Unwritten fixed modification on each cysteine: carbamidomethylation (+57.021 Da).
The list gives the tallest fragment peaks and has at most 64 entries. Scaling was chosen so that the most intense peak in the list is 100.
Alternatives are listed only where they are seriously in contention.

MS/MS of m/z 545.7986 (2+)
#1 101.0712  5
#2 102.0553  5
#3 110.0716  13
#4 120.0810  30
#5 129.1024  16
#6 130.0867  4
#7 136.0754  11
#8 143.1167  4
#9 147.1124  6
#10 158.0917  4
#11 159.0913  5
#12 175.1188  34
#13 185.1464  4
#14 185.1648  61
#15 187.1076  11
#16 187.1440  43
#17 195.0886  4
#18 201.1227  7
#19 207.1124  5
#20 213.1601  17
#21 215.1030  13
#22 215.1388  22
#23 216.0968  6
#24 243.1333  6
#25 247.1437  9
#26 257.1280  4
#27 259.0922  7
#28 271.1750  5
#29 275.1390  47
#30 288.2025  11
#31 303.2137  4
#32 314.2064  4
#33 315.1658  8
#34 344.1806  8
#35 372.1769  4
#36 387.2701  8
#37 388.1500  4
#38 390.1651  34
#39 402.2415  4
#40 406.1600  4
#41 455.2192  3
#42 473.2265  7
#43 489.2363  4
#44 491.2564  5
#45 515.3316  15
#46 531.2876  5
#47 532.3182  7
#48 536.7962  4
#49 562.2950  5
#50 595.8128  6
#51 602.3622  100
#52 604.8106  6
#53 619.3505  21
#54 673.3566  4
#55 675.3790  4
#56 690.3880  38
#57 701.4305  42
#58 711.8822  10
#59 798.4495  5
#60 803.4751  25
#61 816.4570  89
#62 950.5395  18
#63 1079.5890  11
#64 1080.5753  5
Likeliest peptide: (+27.99)-FVDVSQVIR
Confidence: 0.65
Alternative assignments: none of these, probability 0.35
Precursor neutral mass: 1089.583 Da
Fragment ions:
#1 101.0712  5 [imm. Q]
#2 102.0553  5 [unassigned]
#3 110.0716  13 [unassigned]
#4 120.0810  30 [imm. F]
#5 129.1024  16 [unassigned]
#6 130.0867  4 [unassigned]
#7 136.0754  11 [unassigned]
#8 143.1167  4 [unassigned]
#9 147.1124  6 [unassigned]
#10 158.0917  4 [y1-NH3]
#11 159.0913  5 [unassigned]
#12 175.1188  34 [y1]
#13 185.1464  4 [unassigned]
#14 185.1648  61 [VI-CO internal]
#15 187.1076  11 [VS internal]
#16 187.1440  43 [unassigned]
#17 195.0886  4 [unassigned]
#18 201.1227  7 [unassigned]
#19 207.1124  5 [unassigned]
#20 213.1601  17 [VI internal]
#21 215.1030  13 [VD internal]
#22 215.1388  22 [unassigned]
#23 216.0968  6 [SQ internal]
#24 243.1333  6 [unassigned]
#25 247.1437  9 [a2]
#26 257.1280  4 [b2-H2O]
#27 259.0922  7 [unassigned]
#28 271.1750  5 [y2-NH3]
#29 275.1390  47 [b2]
#30 288.2025  11 [y2]
#31 303.2137  4 [unassigned]
#32 314.2064  4 [unassigned]
#33 315.1658  8 [VSQ internal]
#34 344.1806  8 [unassigned]
#35 372.1769  4 [unassigned]
#36 387.2701  8 [y3]
#37 388.1500  4 [unassigned]
#38 390.1651  34 [b3]
#39 402.2415  4 [unassigned]
#40 406.1600  4 [unassigned]
#41 455.2192  3 [unassigned]
#42 473.2265  7 [unassigned]
#43 489.2363  4 [b4]
#44 491.2564  5 [unassigned]
#45 515.3316  15 [y4]
#46 531.2876  5 [unassigned]
#47 532.3182  7 [unassigned]
#48 536.7962  4 [prec-H2O++]
#49 562.2950  5 [unassigned]
#50 595.8128  6 [unassigned]
#51 602.3622  100 [y5]
#52 604.8106  6 [unassigned]
#53 619.3505  21 [unassigned]
#54 673.3566  4 [unassigned]
#55 675.3790  4 [unassigned]
#56 690.3880  38 [unassigned]
#57 701.4305  42 [y6]
#58 711.8822  10 [unassigned]
#59 798.4495  5 [y7-H2O]
#60 803.4751  25 [unassigned]
#61 816.4570  89 [y7]
#62 950.5395  18 [unassigned]
#63 1079.5890  11 [unassigned]
#64 1080.5753  5 [unassigned]

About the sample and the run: The sample was taken from Mus musculus. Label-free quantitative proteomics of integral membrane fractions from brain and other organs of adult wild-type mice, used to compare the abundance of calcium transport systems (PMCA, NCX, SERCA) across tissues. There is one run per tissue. Digestion enzyme: trypsin.